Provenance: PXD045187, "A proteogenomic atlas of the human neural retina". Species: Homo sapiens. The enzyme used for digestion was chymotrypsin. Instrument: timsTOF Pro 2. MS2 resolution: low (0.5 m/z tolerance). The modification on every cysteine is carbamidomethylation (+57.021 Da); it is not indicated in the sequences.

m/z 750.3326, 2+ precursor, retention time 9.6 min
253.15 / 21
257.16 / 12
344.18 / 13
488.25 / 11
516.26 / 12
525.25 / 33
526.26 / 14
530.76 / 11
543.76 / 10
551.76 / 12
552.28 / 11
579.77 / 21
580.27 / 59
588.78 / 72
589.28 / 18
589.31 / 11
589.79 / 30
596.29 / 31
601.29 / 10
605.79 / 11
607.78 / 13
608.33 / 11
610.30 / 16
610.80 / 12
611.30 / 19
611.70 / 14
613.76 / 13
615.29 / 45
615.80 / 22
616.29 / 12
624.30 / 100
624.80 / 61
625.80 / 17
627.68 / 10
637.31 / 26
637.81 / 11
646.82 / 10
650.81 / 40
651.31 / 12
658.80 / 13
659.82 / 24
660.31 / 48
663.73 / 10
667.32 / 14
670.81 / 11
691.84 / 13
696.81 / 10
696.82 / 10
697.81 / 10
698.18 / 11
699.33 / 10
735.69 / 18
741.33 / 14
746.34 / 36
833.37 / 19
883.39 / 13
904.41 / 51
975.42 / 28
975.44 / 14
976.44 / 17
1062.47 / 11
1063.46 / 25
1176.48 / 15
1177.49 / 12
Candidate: GSSQKEESAASGGAAY (prob. 0.99)
Modifications: none | Backbone bonds with an ion: 9 of 15 | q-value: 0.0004 | From protein: Thyroid hormone receptor-associated protein 3 (THRAP3, Q9Y2W1) | Protein positions: 329-344 | Species: Homo sapiens | Observed mass: 1498.651 Da | Order taken from the database: G1-K5, A15-Y16
Explained peaks:
253.15 / 21 <y2>
257.16 / 12 <none>
344.18 / 13 <none>
488.25 / 11 <b5>
516.26 / 12 <none>
525.25 / 33 <y6>
526.26 / 14 <y6+i>
530.76 / 11 <none>
543.76 / 10 <none>
551.76 / 12 <none>
552.28 / 11 <none>
579.77 / 21 <none>
580.27 / 59 <none>
588.78 / 72 <b13^2>
589.28 / 18 <a6>
589.31 / 11 <none>
589.79 / 30 <none>
596.29 / 31 <y7>
601.29 / 10 <none>
605.79 / 11 <none>
607.78 / 13 <none>
608.33 / 11 <none>
610.30 / 16 <none>
610.80 / 12 <none>
611.30 / 19 <none>
611.70 / 14 <none>
613.76 / 13 <none>
615.29 / 45 <none>
615.80 / 22 <none>
616.29 / 12 <none>
624.30 / 100 <b14^2>
624.80 / 61 <none>
625.80 / 17 <none>
627.68 / 10 <none>
637.31 / 26 <none>
637.81 / 11 <none>
646.82 / 10 <none>
650.81 / 40 <none>
651.31 / 12 <none>
658.80 / 13 <none>
659.82 / 24 <none>
660.31 / 48 <none>
663.73 / 10 <none>
667.32 / 14 <y8>
670.81 / 11 <none>
691.84 / 13 <none>
696.81 / 10 <none>
696.82 / 10 <none>
697.81 / 10 <none>
698.18 / 11 <none>
699.33 / 10 <none>
735.69 / 18 <none>
741.33 / 14 <precursor-H2O^2>
746.34 / 36 <b7>
833.37 / 19 <b8>
883.39 / 13 <y10>
904.41 / 51 <b9>
975.42 / 28 <b10>
975.44 / 14 <none>
976.44 / 17 <none>
1062.47 / 11 <b11>
1063.46 / 25 <none>
1176.48 / 15 <b13>
1177.49 / 12 <b13+i>